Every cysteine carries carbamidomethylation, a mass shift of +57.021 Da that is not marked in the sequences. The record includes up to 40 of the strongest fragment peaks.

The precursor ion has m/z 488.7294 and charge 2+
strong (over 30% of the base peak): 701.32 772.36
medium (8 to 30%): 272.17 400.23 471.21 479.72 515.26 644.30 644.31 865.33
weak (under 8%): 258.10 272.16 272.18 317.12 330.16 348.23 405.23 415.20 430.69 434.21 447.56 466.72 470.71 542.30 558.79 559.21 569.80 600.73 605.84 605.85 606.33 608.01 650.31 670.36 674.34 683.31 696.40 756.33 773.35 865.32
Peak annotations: y2 at 272.17, y3 at 400.23, y4 at 515.26, y5 at 644.30, y6 at 701.32, y7 at 772.36, y6-H2O at 683.31, p-H2O++ at 479.72
Sequence: GFAGEDQPR
Chance of being right: 0.99
Mods: none
Formula: C41H61N13O15
Calculated mass: 975.4410 Da
Intensity explained: 58%
Backbone bonds with an ion: 6 of 8
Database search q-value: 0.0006
From protein: Actin, cytoplasmic 2 (NEF87_003313, A0ABY6HUK8)
Position in protein: 21-29
Taxon: Candidatus Lokiarchaeum
Peptide ends: one end was not made by the enzyme
Order taken from the database: G1-F2, P8-R9

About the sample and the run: Sample source (organism): Candidatus Lokiarchaeum ossiferum. Recorded for this sample: material: formaldehyde-crosslinked cell lysate; treatment: anti-Lokiactin antibody pull-down; extract: immunoprecipitation, on-bead digest. Digestion enzyme: trypsin. Data were collected on timsTOF HT.